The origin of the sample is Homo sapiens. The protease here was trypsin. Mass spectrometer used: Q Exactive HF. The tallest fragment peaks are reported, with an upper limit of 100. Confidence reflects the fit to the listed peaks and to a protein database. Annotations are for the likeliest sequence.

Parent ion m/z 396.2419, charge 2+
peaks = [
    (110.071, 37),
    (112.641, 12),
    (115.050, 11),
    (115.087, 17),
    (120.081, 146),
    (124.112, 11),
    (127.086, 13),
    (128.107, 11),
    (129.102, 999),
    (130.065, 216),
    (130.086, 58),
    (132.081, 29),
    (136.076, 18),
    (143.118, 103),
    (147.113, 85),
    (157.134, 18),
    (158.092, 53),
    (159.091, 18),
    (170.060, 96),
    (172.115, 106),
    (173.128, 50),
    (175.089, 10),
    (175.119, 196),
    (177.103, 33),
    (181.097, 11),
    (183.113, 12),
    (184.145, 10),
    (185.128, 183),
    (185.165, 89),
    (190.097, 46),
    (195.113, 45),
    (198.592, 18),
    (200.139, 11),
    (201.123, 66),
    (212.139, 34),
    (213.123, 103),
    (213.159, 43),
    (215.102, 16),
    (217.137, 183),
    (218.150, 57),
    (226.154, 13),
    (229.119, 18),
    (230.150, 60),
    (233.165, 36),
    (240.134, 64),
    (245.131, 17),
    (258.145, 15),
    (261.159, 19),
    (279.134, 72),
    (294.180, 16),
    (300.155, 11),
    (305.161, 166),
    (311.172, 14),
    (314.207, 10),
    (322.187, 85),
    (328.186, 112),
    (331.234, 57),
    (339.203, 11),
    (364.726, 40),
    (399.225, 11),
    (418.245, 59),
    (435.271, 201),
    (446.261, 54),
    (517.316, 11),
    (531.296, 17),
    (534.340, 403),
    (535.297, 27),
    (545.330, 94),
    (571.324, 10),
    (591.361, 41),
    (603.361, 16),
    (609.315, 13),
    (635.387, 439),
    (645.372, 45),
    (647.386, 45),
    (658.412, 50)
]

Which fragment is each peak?
175.119 = y1, 322.187 = y2, 435.271 = y3, 534.340 = y4, 591.361 = y5, 201.123 = b2, 258.145 = b3, 158.092 = y1-NH3, 305.161 = y2-NH3, 418.245 = y3-NH3, 517.316 = y4-NH3, 183.113 = b2-H2O, 240.134 = b3-H2O, 339.203 = b4-H2O, 173.128 = a2, 230.150 = a3, 120.081 = Imm-F

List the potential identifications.
SLGVLFR [confident, 98%]